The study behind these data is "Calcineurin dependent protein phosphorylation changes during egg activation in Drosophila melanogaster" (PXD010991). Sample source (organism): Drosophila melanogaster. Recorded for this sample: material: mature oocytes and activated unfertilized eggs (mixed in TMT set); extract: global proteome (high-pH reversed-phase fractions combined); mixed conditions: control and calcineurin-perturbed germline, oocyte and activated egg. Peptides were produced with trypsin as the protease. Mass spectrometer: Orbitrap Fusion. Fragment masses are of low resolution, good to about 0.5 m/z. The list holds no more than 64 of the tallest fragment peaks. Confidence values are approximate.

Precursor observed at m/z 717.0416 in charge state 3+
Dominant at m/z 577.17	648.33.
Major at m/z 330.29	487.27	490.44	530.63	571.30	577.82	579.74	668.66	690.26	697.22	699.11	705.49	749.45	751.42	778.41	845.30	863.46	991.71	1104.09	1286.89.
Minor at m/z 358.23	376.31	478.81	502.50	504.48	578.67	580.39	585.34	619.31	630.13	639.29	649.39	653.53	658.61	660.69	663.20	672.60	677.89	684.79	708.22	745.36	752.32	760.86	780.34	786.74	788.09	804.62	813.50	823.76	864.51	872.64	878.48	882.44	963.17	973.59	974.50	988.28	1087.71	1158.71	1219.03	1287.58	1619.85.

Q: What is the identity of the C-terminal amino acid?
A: Lysine, symbol K.

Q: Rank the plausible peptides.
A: [+229.1629]-QTASQNNNAQNTASNK[+229.1629] (0.99)

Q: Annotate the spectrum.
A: 330.29 is a1 | 358.23 is b1 | 376.31 is y1 | 490.44 is y2 | 502.50 is a3 | 530.63 is b3 | 577.17 is y3 | 579.74 is b9^2 | 648.33 is y4 | 649.39 is y4+i | 745.36 is b5 | 749.45 is y5 | 751.42 is b12^2 | 863.46 is y6 | 864.51 is y6+i | 878.48 is b15-H2O^2 | 973.59 is b7 | 974.50 is y7-NH3 | 991.71 is y7 | 1087.71 is b8 | 1158.71 is b9 | 1286.89 is b10 | 1619.85 is y13